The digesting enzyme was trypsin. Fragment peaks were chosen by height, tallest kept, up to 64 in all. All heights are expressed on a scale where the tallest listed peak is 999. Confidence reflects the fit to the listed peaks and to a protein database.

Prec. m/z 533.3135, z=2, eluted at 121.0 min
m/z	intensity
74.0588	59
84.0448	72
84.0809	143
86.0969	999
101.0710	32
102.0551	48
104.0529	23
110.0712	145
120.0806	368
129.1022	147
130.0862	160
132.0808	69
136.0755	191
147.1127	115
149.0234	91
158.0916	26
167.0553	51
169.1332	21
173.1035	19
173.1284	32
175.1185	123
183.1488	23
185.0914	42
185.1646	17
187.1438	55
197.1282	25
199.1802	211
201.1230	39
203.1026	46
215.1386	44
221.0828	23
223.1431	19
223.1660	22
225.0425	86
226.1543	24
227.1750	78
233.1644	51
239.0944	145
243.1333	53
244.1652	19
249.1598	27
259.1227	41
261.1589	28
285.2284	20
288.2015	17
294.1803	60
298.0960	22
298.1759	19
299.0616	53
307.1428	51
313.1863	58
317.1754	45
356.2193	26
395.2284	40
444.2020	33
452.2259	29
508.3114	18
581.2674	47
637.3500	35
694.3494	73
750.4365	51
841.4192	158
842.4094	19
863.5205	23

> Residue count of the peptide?
Peptide length = 9 residues.

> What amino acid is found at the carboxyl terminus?
That is lysine (K).

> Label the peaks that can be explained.
| m/z | ion |
|---|---|
| 74.06 | a(1) |
| 84.04 | E-H2O immonium |
| 84.08 | K-NH3 immonium |
| 86.10 | L/I immonium |
| 102.06 | E immonium |
| 120.08 | F immonium |
| 129.10 | y(1)-H2O |
| 130.09 | y(1)-NH3 |
| 147.11 | y(1) |
| 185.09 | b(2)-H2O |
| 187.14 | int TI-CO |
| 197.13 | int TI-H2O |
| 199.18 | int IL-CO |
| 203.10 | b(2) |
| 215.14 | int TI |
| 227.18 | int IL |
| 243.13 | int LE |
| 294.18 | y(2) |
| 298.18 | b(3)-H2O |
| 356.22 | int ILE |
| 395.23 | y(3) |
| 508.31 | y(4) |
| 637.35 | y(5) |
| 750.44 | y(6) |
| 863.52 | y(7) |

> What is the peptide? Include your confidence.
1. TTILELTFK (prob. 99%)

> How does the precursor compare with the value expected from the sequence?
Theory gives m/z 533.3132; the error is then +0.6 ppm.

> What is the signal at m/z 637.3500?
m/z 637.3500 is y(5): the last 5 residues (ELTFK), charge 1+.

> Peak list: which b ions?
b2.

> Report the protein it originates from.
HEAT repeat protein (G4LVD2), residues 217 to 225.